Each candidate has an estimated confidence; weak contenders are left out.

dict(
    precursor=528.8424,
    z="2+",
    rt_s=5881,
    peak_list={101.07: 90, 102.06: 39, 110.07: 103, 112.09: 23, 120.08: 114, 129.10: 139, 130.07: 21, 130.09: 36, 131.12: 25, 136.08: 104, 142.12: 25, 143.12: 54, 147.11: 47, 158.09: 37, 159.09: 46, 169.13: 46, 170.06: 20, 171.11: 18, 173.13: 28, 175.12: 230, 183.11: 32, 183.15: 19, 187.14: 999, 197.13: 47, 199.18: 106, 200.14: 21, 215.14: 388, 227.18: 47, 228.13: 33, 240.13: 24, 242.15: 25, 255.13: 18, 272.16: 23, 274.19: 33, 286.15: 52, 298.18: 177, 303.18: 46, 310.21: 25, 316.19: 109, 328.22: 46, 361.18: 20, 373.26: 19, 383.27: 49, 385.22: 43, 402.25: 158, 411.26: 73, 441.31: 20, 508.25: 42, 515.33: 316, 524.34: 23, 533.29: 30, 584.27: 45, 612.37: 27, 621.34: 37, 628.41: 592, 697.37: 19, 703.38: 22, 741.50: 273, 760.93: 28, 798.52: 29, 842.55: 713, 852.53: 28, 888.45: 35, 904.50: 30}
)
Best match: TLTILIVQR (0.99)
Mods: none
Elemental formula: C48H89N13O13
Share of listed intensity explained: 76%
Bond coverage: 7 of 8
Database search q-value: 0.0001
From protein: Cell adhesion molecule CEACAM20 (Ceacam20, Q9D2Z1)
Taxon: Mus musculus
Order not shown by the fragments: T1-L2
Assignments:
175.12 y1+
303.18 y2+
402.25 y3+
515.33 y4+
628.41 y5+
741.50 y6+
842.55 y7+
215.14 b2+
316.19 b3+
158.09 y1-NH3+
286.15 y2-NH3+
385.22 y3-NH3+
197.13 b2-H2O+
298.18 b3-H2O+
411.26 b4-H2O+
524.34 b5-H2O+
187.14 a2+
199.18 IL-CO internal
200.14 VQ-CO internal
227.18 IL internal
228.13 VQ internal
310.21 LTI-H2O internal
328.22 LTI internal
441.31 LTIL internal
101.07 imm Q
112.09 imm R-NH3

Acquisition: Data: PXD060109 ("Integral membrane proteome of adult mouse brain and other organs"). In terms of species, the sample is from Mus musculus. The sample: genotype: wild type; material: intestine; extract: integral membrane fraction (carbonate-extracted); time: adult. Proteolysis was carried out with trypsin.